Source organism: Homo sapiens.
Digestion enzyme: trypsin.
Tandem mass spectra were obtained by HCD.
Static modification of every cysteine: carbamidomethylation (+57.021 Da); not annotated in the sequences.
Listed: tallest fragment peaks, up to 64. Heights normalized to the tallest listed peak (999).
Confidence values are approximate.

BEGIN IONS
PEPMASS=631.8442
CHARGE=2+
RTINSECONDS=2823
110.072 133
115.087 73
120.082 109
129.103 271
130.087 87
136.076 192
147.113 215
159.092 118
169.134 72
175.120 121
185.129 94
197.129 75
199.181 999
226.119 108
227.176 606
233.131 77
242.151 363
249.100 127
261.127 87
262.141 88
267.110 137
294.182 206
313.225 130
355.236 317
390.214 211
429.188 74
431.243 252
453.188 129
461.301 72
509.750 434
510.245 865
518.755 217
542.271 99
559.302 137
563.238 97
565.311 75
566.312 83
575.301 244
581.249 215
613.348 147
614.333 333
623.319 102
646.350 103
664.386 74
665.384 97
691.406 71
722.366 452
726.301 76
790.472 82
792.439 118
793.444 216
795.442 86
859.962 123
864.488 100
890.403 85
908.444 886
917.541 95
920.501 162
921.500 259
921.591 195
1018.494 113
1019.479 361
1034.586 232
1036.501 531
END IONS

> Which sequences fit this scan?
LLQWFLEEGK
Certainty: 0.99

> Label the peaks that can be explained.
y1 147.113, y5 575.301, y6 722.366, y7 908.444, y8 1036.501, y8²⁺ 518.755, b2 227.176, b3 355.236, y1-H2O 129.103, y1-NH3 130.087, y8-H2O 1018.494, y8-NH3 1019.479, y8-H2O²⁺ 509.750, y8-NH3²⁺ 510.245, a2 199.181, prec-NH3²⁺ 623.319, immonium F 120.082, immonium W 159.092

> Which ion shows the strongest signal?
The ion a2 gives the peak at m/z 199.181; it corresponds to the first 2 residues (LL), charge 1+, minus CO.

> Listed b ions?
b2 and b3.